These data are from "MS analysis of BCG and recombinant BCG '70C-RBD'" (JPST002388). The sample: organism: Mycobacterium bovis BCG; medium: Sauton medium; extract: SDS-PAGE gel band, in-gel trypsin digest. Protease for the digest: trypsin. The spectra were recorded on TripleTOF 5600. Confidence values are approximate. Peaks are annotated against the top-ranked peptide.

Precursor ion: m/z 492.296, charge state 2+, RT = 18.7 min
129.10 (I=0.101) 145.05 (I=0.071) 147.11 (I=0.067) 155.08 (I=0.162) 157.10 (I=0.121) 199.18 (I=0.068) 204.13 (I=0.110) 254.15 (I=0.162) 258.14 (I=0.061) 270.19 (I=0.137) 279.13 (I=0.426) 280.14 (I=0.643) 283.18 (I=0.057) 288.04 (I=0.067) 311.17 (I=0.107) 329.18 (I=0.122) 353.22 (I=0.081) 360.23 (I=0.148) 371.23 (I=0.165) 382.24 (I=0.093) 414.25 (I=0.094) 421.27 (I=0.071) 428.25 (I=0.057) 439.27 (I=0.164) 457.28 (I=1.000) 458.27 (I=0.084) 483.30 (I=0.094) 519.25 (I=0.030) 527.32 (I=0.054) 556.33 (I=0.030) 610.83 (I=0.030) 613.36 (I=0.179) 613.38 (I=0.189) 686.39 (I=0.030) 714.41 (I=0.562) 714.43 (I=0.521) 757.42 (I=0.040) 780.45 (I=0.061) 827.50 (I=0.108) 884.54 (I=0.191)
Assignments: 129.10: a2+, 147.11: y1+, 155.08: internal-PG, 157.10: b2+, 204.13: y2+, 254.15: internal-GVP, 270.19: b3+, 311.17: internal-GVPG, 329.18: internal-GITG, 353.22: b4-H2O+, 360.23: y4+, 371.23: b4+, 414.25: y9++, 428.25: b5+, 457.28: y5+, 483.30: precursor-H2O++, 527.32: b6+, 613.36: y7+, 714.41: y8+, 780.45: b9+, 827.50: y9+, 884.54: y10+
Sequence: VGITGVPGVGK, probability 0.99
Modified residues: none; Molecular formula: C44H78N12O13; Theoretical neutral mass: 982.5811 Da; Matched intensity: 59%; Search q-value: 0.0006; Observed mass: 982.577 Da